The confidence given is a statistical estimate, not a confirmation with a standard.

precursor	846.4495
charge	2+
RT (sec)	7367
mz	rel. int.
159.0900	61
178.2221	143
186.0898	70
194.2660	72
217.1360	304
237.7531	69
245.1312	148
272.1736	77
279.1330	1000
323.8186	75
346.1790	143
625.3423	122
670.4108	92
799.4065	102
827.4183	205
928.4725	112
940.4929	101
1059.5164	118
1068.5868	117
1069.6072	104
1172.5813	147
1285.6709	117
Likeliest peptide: MLTPAFHFNILKPY [99%]
PTMs: none
Elemental formula: C83H122N18O18S
Precursor mass error: -3.6 ppm
Bond coverage: 6 of 13
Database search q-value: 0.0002
Measured neutral mass: 1690.884 Da
Peptide ends: one end was not made by the enzyme
Order taken from the database: M1-L2, A5-I10, P13-Y14
Fragment matches: y2 279.1330, a2 217.1360, b2 245.1312, b10 1172.5813, b3 346.1790, y10(2+) 625.3423, b11 1285.6709

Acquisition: Sample origin: Homo sapiens. Experimental condition: material: retinal pigment epithelium, organelle-enriched fraction; clinical group: early AMD (Minnesota Grading System stage 2). Enzyme used for proteolysis: trypsin. Measured on Orbitrap Fusion Lumos.